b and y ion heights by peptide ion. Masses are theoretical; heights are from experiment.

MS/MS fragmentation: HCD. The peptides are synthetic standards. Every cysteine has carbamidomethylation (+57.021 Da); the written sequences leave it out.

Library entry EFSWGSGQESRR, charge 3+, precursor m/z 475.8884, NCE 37
-----
175.119[18] "y1"
209.630[5] "y3(2+)"
274.151[1] "y4(2+)"
277.118[3] "b2"
331.220[1] "y2"
338.180[2] "y5(2+)"
366.691[7] "y6(2+)"
410.207[13] "y7(2+)"
418.252[4] "y3"
438.718[100] "y8(2+)"
531.757[29] "y9(2+)"
547.295[1] "y4"
575.273[39] "y10(2+)"
648.808[3] "y11(2+)"
675.353[1] "y5"
732.375[1] "y6"
819.407[2] "y7"
876.428[4] "y8"
-----

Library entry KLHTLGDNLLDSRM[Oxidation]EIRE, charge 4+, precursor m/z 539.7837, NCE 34
-----
148.060[7] "y1"
190.126[1] "b3(2+)"
240.650[3] "b4(2+)"
242.186[3] "b2"
297.192[5] "b5(2+)"
304.162[2] "y2"
325.703[3] "b6(2+)"
379.245[11] "b3"
383.216[14] "b7(2+)"
388.861[2] "y9(3+)"
417.246[18] "y3"
425.216[1] "y6(2+)"
440.238[26] "b8(2+)"
468.732[86] "y7(2+)"
480.293[9] "b4"
496.780[9] "b9(2+)"
526.245[65] "y8(2+)"
546.288[3] "y4"
553.322[1] "b10(2+)"
582.788[100] "y9(2+)"
593.377[3] "b5"
610.835[2] "b11(2+)"
638.983[2] "y16(3+)"
639.330[22] "y10(2+)"
650.398[2] "b6"
693.324[2] "y5"
696.351[12] "y11(2+)"
753.865[4] "y12(2+)"
765.425[6] "b7"
782.375[19] "y13(2+)"
838.917[2] "y14(2+)"
879.468[14] "b8"
889.441[1] "y15(2+)"
992.552[3] "b9"
-----

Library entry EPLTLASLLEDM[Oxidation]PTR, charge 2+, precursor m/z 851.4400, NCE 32
-----
175.119[8] "y1"
227.103[11] "b2"
340.187[5] "b3"
373.219[27] "y3"
441.234[15] "b4"
520.255[38] "y4"
554.318[10] "b5"
625.356[8] "b6"
635.282[20] "y5"
712.388[3] "b7"
764.324[39] "y6"
825.472[2] "b8"
877.408[60] "y7"
990.492[30] "y8"
1077.525[92] "y9"
1148.562[100] "y10"
1261.646[36] "y11"
1362.693[27] "y12"
1475.777[6] "y13"
-----